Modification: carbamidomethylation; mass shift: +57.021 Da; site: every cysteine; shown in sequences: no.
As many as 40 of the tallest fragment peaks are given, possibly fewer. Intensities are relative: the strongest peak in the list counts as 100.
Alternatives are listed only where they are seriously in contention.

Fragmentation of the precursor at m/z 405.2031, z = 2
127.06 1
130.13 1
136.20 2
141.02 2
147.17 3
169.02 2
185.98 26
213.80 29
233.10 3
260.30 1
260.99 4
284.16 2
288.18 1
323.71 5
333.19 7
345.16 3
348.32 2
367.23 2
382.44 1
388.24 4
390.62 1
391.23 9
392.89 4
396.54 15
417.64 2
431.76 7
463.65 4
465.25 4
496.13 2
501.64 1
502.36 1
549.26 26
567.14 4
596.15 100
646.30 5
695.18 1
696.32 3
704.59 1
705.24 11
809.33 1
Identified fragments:
mz,ion
147.17,y1
185.98,a2 or y2-H2O
213.80,b2
233.10,y4++
333.19,y3-H2O
345.16,b3
348.32,y6++
396.54,p-H2O++
465.25,y4
596.15,y5
646.30,b6-NH3
Call: NVMNFGK, 0.90
Mods: none
Molecular formula: C35H56N10O10S
Theoretical neutral mass: 808.3902 Da
Cleavages seen: 4 of 6
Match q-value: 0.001
From protein: ATP-dependent zinc metalloprotease FtsH (ftsH, A0A2T5IPB1)
Protein's organism: Trichococcus patagoniensis
Measured neutral mass: 808.392 Da
Stretches of unproven order: N4-G6

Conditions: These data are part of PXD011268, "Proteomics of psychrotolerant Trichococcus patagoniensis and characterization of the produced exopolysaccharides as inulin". Sampled organism(s): Trichococcus patagoniensis. Cells lysed by French press; 40 µg protein run briefly on SDS gel, Coomassie stained, reduced and carbamidomethylated, cut into 4 slices, in-gel trypsin digestion; nanoLC–LTQ-Orbitrap XL MS/MS. Sample conditions: strain: DSM 18806T; material: cells; treatment: growth at 30 °C; extract: French press lysate, in-gel tryptic digest; fraction: gel slice a. Proteolytic enzyme: trypsin. The experiment used CID for fragmentation. The fragment scans are low resolution (about ±0.5 m/z).